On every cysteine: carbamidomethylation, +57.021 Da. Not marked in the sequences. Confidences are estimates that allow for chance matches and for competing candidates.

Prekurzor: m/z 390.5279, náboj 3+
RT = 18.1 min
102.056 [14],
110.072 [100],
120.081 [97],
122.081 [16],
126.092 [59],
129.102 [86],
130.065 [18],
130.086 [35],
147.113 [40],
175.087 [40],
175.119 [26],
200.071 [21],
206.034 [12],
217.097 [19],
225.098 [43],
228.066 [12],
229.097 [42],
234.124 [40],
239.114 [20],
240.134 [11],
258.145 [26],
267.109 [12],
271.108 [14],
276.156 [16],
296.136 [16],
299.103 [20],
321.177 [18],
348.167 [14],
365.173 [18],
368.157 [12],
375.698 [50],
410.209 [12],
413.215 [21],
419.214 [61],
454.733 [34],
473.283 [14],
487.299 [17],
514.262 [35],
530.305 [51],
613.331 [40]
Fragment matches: y1+ +K at 147.11 | y2+ +E at 276.16 | y3+ +H at 413.22 | y4+ +T at 514.26 | y5+ +V at 613.33 | y6++ +H at 375.70 | y7++ +S at 419.21 | y8++ +A at 454.73 | y1-H2O+ at 129.10 | y1-NH3+ at 130.09 | y2-H2O+ at 258.15 | y7-H2O++ at 410.21 | a2+ at 234.12 | internal SH at 225.10 | internal TH at 239.11 | internal HE at 267.11 | internal ASH at 296.14 | internal THE at 368.16 | imm. E at 102.06 | imm. H at 110.07 | imm. F at 120.08
Leading candidate: NFASHVTHEK
Probability: 99%
Also possible: none
PTMs: none
Chemical formula: C51H76N16O16
Precursor mass error: -0.6 ppm
Bonds covered: 8 of 9
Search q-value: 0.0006
Observed mass: 1168.562 Da
Order not fixed by the main ion series: N1-F2

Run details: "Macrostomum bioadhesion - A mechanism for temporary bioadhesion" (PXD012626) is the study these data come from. Organism(s): Macrostomum lignano. Conditions of this sample: strain: DV1. Protease: trypsin. Note that the data were acquired on Q Exactive with HCD fragmentation.